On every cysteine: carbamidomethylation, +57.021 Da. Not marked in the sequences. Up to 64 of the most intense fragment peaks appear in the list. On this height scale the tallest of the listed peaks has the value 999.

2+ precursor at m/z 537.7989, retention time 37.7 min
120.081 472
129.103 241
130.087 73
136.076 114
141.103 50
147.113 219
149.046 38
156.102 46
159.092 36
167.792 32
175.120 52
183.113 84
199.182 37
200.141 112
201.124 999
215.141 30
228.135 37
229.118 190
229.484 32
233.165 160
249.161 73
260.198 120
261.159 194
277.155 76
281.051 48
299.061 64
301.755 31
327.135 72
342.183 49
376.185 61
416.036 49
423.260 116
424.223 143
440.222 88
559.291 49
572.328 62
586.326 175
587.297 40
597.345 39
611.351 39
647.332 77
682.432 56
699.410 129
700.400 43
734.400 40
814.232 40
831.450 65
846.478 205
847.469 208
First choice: DLFIYYIK - 0.99
Elemental formula: C55H79N9O13
Mass error: +3.3 ppm
Matched intensity: 71%
Bond coverage: 6 of 7
Order taken from the database: D1-L2
Peak assignments:
| m/z | ion |
|---|---|
| 147.11 | y1 |
| 260.20 | y2 |
| 423.26 | y3 |
| 586.33 | y4 |
| 699.41 | y5 |
| 846.48 | y6 |
| 229.12 | b2 |
| 376.19 | b3 |
| 129.10 | y1-18 |
| 130.09 | y1-17 |
| 201.12 | a2 |
| 233.17 | internal-LF-28 |
| 249.16 | internal-IY-28 |
| 261.16 | internal-LF |
| 277.16 | internal-IY |
| 327.14 | internal-YY |
| 424.22 | internal-FIY |
| 440.22 | internal-IYY |
| 120.08 | imm F |
| 136.08 | imm Y |

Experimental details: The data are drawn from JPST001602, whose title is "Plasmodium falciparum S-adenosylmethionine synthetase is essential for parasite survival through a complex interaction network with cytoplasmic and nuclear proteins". Recorded for this sample: organism: Plasmodium falciparum; strain: NF54; extract: streptavidin pull-down of biotinylated proteins; method: nanoLC-MS/MS Orbitrap Exploris 480 DDA positive mode. Proteins were digested with trypsin. MS2 fragmentation method: HCD.